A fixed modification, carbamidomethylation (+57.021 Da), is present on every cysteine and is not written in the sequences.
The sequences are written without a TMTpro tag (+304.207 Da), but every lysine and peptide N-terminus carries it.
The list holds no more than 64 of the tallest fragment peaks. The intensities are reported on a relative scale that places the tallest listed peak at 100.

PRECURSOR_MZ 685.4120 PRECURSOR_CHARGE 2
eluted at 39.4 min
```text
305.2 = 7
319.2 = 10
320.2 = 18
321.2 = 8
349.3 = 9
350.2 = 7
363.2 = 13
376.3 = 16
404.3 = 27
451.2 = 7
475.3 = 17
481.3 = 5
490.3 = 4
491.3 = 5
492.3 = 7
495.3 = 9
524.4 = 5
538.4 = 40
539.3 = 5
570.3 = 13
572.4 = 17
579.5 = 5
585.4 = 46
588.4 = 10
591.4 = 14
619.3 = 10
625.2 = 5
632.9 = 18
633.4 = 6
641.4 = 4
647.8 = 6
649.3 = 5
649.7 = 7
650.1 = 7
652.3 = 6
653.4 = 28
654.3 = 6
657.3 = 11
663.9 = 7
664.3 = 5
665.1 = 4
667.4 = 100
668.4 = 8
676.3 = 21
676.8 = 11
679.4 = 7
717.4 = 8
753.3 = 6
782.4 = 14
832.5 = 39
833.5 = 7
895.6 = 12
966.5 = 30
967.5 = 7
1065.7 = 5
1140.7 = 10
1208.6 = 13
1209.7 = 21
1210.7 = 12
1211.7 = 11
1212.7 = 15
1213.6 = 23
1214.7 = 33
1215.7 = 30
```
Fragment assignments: 538.4 y2 +KS, 653.4 y3 +D, 782.4 y4 +E, 895.6 y5 +L, 966.5 y6 +A, 404.3 b1 +V, 475.3 b2 +A, 588.4 b3 +L, 717.4 b4 +E, 832.5 b5 +D, 632.9 b6++ +K, 570.3 b3-H2O, 376.3 a1, 676.3 precursor-H2O++, 539.3 y2 isotope, 654.3 y3 isotope, 833.5 b5 isotope, 967.5 y6 isotope
Match: VALEDKS, secure, 99%
Modified residues: only the fixed ones | Elemental formula: C48[13C]14H106N10[15N]4O19 | Calculated monoisotopic mass: 1368.8110 Da | Mass error: -1.1 ppm | Share of listed intensity explained: 35% | Cleavages seen: 6 of 6 | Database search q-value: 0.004 | Protein: Probable ATP-dependent RNA helicase DDX52 (DDX52, Q9Y2R4) | Residues: 593-599

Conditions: In terms of species, the sample is from Homo sapiens. Sample details: strain: Ramos; material: cells; extract: streptavidin enrichment of probe-labelled proteins (protein-directed ABPP); method: TMT multiplex, MS3, Orbitrap; multiplexed conditions: DMSO or competitors FWG-1A, FWG-1B, FWG-2A, FWG-2B (50 µM, 3 h) followed by alkyne probes FWG-3A, FWG-3B, FWG-4A, FWG-4B (10 µM, 1 h); fraction: 06. Protease for the digest: trypsin. Fragmented using CID. Low-resolution MS/MS; allow 0.5 m/z on fragment masses.